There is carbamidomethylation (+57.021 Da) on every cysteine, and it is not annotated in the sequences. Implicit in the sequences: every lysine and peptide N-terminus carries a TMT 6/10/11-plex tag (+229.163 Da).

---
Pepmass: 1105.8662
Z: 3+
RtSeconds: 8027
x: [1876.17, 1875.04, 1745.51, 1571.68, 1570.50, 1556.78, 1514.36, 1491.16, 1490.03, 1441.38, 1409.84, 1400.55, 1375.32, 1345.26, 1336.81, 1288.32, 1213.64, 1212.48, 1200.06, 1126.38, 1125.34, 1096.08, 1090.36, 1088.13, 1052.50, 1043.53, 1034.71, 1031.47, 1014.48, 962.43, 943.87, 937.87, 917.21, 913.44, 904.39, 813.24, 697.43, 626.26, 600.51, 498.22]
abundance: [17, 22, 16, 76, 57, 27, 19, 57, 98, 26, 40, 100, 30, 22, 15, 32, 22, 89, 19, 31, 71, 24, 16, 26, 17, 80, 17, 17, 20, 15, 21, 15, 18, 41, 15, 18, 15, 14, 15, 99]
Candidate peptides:
- WALSTEDANASDPSAEGTASPESDAQPLIR, 90%
Mods: only the fixed ones
Formula: C137[13C]4H220N37[15N]O54
Calculated mass: 3314.5742 Da
Matched intensity: 75%
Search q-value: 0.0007
Organism: Mus musculus
Order taken from the database: W1-E6, D7-A10, P13-A15, G17-A19, P21-D24, P27-L28
Ion assignments:
| m/z | ion |
|---|---|
| 498.22 | y4 |
| 626.26 | y5 |
| 697.43 | y6 |
| 904.39 | y18-H2O(2+) |
| 913.44 | y18(2+) |
| 917.21 | b6 |
| 937.87 | b16(2+) |
| 962.43 | y19-NH3(2+) or y19-H2O(2+) |
| 1014.48 | y20(2+) |
| 1043.53 | b19-H2O(2+) |
| 1052.50 | b19(2+) |
| 1096.08 | b20(2+) |
| 1125.34 | y10 |
| 1126.38 | y10 isotope |
| 1200.06 | y24(2+) or b22-H2O(2+) |
| 1212.48 | y11 |
| 1213.64 | y11 isotope |
| 1288.32 | b10 |
| 1336.81 | b25-H2O(2+) or b25-NH3(2+) |
| 1345.26 | b25(2+) |
| 1375.32 | b11 |
| 1400.55 | b26-H2O(2+) |
| 1409.84 | b26(2+) |
| 1441.38 | y14 |
| 1514.36 | b28(2+) |
| 1570.50 | y15 |
| 1571.68 | b29(2+) |
| 1745.51 | b15 |

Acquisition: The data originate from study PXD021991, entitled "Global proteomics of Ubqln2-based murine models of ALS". Species in the dataset: Homo sapiens and Mus musculus. Conditions of this sample: material: hippocampus; tmt channels: Ubqln2 knockout and wild type littermates mixed; method: TMT10-plex SPS-MS3, Orbitrap Fusion; fraction: 12. For digestion, trypsin was used. These are CID spectra. Fragment m/z values are accurate only to about 0.5.